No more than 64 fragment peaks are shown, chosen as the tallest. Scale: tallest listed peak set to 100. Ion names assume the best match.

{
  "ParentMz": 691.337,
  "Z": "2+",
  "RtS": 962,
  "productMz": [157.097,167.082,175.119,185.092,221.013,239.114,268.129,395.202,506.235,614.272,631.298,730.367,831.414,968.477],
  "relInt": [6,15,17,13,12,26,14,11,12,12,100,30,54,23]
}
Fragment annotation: 175.119 is y1 +R; 631.298 is y5; 730.367 is y6 +V; 831.414 is y7 +T; 968.477 is y8 +H; 614.272 is y5-17; 157.097 is int PS-28; 167.082 is int PS-18; 185.092 is int PS; 239.114 is int TH
Match: GAPSTHTVPAC[Carbamidomethyl]QR (90%)
Molecular formula: C56H92N20O19S | From protein: Complement component C7 (C7, A0A9L0TLN0) | Location: 905-917

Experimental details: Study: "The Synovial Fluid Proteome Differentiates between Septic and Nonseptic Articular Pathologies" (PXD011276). Sample source (organism): Equus caballus. The proteins were cleaved with trypsin. The instrument used was Q Exactive.